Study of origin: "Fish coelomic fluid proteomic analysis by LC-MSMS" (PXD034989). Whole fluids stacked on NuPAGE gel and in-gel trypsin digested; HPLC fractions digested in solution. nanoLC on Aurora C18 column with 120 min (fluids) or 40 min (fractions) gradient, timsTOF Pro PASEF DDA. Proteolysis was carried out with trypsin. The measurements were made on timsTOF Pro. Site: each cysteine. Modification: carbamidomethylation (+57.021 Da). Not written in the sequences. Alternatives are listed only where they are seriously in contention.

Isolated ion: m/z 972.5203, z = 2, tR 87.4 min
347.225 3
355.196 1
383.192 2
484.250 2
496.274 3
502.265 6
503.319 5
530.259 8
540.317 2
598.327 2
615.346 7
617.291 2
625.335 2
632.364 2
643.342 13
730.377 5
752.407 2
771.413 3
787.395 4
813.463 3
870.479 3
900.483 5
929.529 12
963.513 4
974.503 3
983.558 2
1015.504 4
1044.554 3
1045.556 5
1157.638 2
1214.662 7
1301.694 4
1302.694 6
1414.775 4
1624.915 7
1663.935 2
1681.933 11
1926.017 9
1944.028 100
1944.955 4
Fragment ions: y3 at 347.225, int DGPI at 383.192, a5 at 502.265, y5 at 503.319, b5 at 530.259, a6 at 615.346, b6-18 at 625.335, y6 at 632.364, b6 at 643.342, b7 at 730.377, b8 at 787.395, b9 at 900.483, y9 at 929.529, prec-18^2 at 963.513, b10 at 1015.504, y10 at 1044.554, y11 at 1157.638, y12 at 1214.662, y13 at 1301.694, y14 at 1414.775, y16 at 1624.915, y17-18 at 1663.935, y17 at 1681.933, prec at 1944.028
Top hit: FDGPILSGLDPSLEGVSLK (secure, 99%)
PTMs: none
Elemental formula: C88H142N20O29
Matched intensity: 82%
Cleavages seen: 11 of 18
From protein: C1q domain-containing protein (c1qb, A0A8K9V6Q7)
Residues: 149-167
Observed mass: 1943.026 Da